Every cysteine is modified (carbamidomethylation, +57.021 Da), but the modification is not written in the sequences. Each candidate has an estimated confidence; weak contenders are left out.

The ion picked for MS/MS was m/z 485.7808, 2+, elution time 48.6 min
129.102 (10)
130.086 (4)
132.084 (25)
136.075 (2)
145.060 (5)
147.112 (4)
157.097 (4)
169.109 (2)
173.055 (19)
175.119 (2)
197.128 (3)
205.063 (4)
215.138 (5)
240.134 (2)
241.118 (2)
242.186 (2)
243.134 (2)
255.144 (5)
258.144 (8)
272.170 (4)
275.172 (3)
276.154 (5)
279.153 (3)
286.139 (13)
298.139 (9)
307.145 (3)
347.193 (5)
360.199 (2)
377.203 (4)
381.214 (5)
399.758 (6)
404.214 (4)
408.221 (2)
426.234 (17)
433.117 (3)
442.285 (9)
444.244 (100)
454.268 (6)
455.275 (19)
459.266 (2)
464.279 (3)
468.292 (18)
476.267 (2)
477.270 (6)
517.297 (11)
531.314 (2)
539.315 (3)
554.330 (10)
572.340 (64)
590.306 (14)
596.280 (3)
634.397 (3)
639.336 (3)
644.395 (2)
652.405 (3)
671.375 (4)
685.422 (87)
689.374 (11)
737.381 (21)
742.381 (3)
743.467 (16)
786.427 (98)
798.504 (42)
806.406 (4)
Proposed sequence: (carb)-EIIKPAEK
Confidence: high
Monoisotopic mass: 969.5495 Da; Precursor error: -2.5 ppm; Intensity explained: 55%; Bonds covered: 7 of 7; Organism: Homo sapiens
Annotation:
y1-H2O 129.102
y1-NH3 130.086
a1 145.060
y1 147.112
b1 173.055
int. IK 242.186
a2 258.144
y2 276.154
b2 286.139
int. PAE 298.139
y3 347.193
b3-H2O 381.214
y7 2+ 399.758
b7-NH3 2+ 404.214
y4-H2O 426.234
y4 444.244
prec-NH3 2+ 477.270
y5-H2O 554.330
y5 572.340
y6 685.422
y7 798.504

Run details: Source species: Homo sapiens. The sample: material: synovial tissue biopsy; clinical group: rheumatoid arthritis, lymphoid pathotype; treatment: none (treatment-naive); extract: total proteome. For digestion, trypsin was used. The data come from Q Exactive.